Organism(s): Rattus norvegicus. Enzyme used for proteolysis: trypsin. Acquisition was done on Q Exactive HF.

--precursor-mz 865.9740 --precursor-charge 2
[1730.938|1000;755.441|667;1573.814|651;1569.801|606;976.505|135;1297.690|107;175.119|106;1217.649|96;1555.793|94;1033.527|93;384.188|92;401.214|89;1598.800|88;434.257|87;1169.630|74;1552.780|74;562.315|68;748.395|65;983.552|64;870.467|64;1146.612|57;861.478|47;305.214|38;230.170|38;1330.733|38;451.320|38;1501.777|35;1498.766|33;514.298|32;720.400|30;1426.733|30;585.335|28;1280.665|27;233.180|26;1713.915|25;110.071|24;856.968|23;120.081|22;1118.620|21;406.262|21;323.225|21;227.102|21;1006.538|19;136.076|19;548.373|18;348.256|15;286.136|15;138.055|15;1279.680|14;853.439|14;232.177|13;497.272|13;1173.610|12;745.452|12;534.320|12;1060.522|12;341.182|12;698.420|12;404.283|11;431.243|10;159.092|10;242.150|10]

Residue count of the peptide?
It contains 12 residues.

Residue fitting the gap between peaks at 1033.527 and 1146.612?
A difference of 113.085 is observed; it matches leucine or isoleucine (L/I), residue mass 113.084.

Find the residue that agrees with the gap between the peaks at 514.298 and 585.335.
With a residue mass of 71.037, alanine (A) matches the gap of 71.037.

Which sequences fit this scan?
[+304.2071]-EQWLN[+0.9840]GLALPER
Confidence: very strong
Other contenders: none found

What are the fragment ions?
159.092: immonium W
175.119: y1
227.102: internal PE
242.150: internal GLA
305.214: whole tag
384.188: y3-NH3
401.214: y3
406.262: a1
434.257: b1
497.272: y4-NH3
514.298: y4
534.320: a2
562.315: b2
585.335: y5
698.420: y6
720.400: a3
748.395: b3
755.441: y7
853.439: y8-NH3
856.968: precursor-H2O++
861.478: b4
870.467: y8
976.505: b5
983.552: y9
1033.527: b6
1118.620: a7
1146.612: b7
1169.630: y10
1217.649: b8
1279.680: y11-H2O
1280.665: y11-NH3
1297.690: y11
1330.733: b9
1730.938: precursor

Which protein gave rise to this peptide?
Spectrin beta chain, non-erythrocytic 2 (Sptbn2, Q9QWN8), residues 872 to 883.

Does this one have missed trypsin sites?
Missed sites: 0.

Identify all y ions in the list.
y1, y3, y4, y5, y6, y7, y8, y9, y10 and y11.